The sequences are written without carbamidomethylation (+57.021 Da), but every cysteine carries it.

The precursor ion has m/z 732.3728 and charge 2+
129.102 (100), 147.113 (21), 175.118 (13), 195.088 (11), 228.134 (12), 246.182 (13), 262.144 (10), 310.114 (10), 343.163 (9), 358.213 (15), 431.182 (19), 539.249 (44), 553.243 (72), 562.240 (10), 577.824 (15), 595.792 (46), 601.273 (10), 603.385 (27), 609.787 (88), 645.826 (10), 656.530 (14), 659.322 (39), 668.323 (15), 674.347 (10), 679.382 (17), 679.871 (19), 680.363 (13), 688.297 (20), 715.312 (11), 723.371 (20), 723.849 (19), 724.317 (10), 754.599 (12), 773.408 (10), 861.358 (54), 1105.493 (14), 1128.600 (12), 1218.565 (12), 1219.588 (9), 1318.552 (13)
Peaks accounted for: 147.113 y1 +K; 246.182 y2 +V; 603.385 y5 +PFL; 577.824 y9^2+; 195.088 b2 +GH; 310.114 b3 +D; 861.358 b7; 431.182 b7^2+; 1105.493 b9 +PF; 553.243 b9^2+; 1218.565 b10 +L; 609.787 b10^2+; 659.322 b11^2+ +V; 129.102 y1-H2O; 601.273 b10-NH3^2+; 723.371 precursor-H2O^2+; 358.213 PFL internal
Call: GHDEREHPFLVK (confident, 98%)
Modifications: none
Formula: C65H98N20O19
Error: -0.5 ppm
Bond coverage: 6 of 11
Species: Homo sapiens
Measured neutral mass: 1462.731 Da
Residues the ladder does not order: G1-H2, E4-H7, P8-F9

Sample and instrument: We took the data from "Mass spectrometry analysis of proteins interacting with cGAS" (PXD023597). The sample comes from Homo sapiens. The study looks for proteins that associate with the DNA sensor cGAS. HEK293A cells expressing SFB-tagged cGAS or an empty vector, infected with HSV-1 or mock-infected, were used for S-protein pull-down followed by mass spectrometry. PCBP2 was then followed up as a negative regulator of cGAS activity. Cell lysates immunoprecipitated with S-protein agarose; eluates separated by SDS-PAGE, whole lane cut into 2-mm slices, trypsin-digested, analysed by LC-MS/MS on an Orbitrap Elite; searched with Proteome Discoverer 2.3 against human UniProt. Conditions of this sample: strain: HEK293A; material: cell lysate immunoprecipitate; extract: S-protein agarose pull-down, SDS-PAGE gel slices, trypsin digest. The digest was prepared with trypsin. MS/MS on LTQ Orbitrap Elite, fragmentation by HCD.